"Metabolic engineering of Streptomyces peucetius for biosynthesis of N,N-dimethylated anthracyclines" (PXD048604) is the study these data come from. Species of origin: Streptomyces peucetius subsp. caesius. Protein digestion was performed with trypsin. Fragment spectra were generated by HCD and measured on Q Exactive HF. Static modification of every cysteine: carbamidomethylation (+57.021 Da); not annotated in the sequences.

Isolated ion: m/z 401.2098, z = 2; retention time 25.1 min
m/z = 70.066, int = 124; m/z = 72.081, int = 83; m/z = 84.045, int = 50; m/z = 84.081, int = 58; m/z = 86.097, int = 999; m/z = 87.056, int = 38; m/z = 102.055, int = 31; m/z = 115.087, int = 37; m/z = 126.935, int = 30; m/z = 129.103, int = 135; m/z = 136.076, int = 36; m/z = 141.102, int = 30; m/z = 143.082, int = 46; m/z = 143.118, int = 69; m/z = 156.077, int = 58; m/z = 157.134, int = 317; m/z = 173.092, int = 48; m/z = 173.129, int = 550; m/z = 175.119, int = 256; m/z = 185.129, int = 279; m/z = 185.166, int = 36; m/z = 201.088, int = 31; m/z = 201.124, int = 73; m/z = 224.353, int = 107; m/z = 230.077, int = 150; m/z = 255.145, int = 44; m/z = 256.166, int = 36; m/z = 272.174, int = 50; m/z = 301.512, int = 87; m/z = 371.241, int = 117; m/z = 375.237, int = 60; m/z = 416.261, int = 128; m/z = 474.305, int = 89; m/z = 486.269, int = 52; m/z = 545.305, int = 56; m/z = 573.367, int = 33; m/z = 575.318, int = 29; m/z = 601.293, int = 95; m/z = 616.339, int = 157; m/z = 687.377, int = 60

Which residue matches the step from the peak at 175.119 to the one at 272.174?
The distance between the peaks is 97.055, which fits the residue mass of proline (P), 97.053.

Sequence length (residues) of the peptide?
The peptide is 7 residues long.

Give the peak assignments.
m/z 70.066: Imm-P
m/z 72.081: Imm-V
m/z 86.097: Imm-L/I
m/z 173.129: a2
m/z 175.119: y1
m/z 201.124: b2
m/z 255.145: y2-NH3
m/z 272.174: y2
m/z 371.241: y3
m/z 486.269: y4
m/z 601.293: y5

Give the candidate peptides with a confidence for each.
SLDDVPR, 0.98
Likely interfering peptide: IAADIAAR/2 at m/z 400.74, with b2 185.129, b3 256.166, y5 545.305, y6 616.339, y7 687.377